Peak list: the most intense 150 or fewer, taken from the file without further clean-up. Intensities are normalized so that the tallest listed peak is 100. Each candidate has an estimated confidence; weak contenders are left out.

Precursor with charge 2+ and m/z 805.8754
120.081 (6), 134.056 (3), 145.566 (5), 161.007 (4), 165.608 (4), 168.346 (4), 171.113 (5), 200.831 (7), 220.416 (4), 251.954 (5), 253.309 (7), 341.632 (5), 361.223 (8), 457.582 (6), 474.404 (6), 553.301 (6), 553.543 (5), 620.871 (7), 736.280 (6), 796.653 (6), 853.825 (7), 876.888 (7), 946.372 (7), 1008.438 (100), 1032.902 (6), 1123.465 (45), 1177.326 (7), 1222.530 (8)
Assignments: F immonium (120.081) | b2 (171.113) | y9 (1008.438) | y10 (1123.465) | y11 (1222.530)
Candidates, best first:
- VAAFVDPNFDSGESR	0.90
Modified residues: none; Formula: C70H103N19O25; Error: -0.6 ppm; Intensity explained: 55%; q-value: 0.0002; Neutral mass: 1609.736 Da; Residues whose order the peaks leave open: V1-A2, A3-F4, P7-R15

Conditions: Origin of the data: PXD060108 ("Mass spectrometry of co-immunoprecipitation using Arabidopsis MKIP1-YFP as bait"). The material is from Arabidopsis thaliana. Conditions of this sample: strain: Col-0; extract: anti-YFP co-immunoprecipitate. Digestion protease: trypsin. The mass spectrometer was Q Exactive. Fragments with a clear isotope pattern were recalculated as singly charged ions.